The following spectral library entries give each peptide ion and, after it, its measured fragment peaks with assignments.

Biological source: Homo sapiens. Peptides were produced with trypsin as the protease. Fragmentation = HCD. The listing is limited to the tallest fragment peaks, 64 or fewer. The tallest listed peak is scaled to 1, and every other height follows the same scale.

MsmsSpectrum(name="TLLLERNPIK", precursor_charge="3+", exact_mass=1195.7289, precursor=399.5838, peak_list={120.081: 0.056, 129.102: (0.120, "y1-H2O+"), 130.086: (0.142, "y1-NH3+"), 136.076: 0.376, 142.123: 0.045, 143.118: 0.059, 147.113: (0.192, "y1+"), 169.134: 0.033, 175.119: 0.075, 183.149: 0.049, 185.165: 0.190, 187.144: (1.000, "a2+"), 199.108: 0.025, 199.181: 0.164, 201.123: 0.025, 213.160: 0.048, 215.139: (0.177, "b2+"), 227.103: 0.032, 227.175: 0.072, 229.118: 0.036, 243.134: 0.037, 249.160: 0.288, 277.154: 0.035, 294.181: 0.161, 305.669: 0.033, 313.684: 0.062, 321.155: 0.042, 338.182: 0.031, 341.189: 0.031, 342.203: 0.027, 348.214: 0.090, 353.698: 0.034, 357.250: (0.033, "y3+"), 362.211: 0.090, 378.721: (0.029, "y6++"), 393.250: 0.058, 404.756: 0.146, 435.264: (0.156, "y7++"), 458.308: 0.064, 485.248: 0.071, 491.806: (0.674, "y8++"), 504.282: 0.111, 512.319: (0.042, "LLER internal"), 513.275: (0.080, "LERN internal"), 522.293: 0.265, 542.274: 0.028, 548.348: (0.138, "y9++"), 582.334: 0.062, 586.299: 0.532, 596.284: 0.057, 598.368: 0.031, 610.328: 0.038, 626.362: 0.481, 635.377: 0.161, 681.370: 0.067, 695.423: 0.044, 699.382: 0.112, 723.414: 0.079, 739.440: 0.086, 756.436: (0.131, "y6+"), 808.503: 0.114, 836.498: 0.173, 854.516: 0.025, 869.519: (0.115, "y7+")})
Assignment confidence: near certain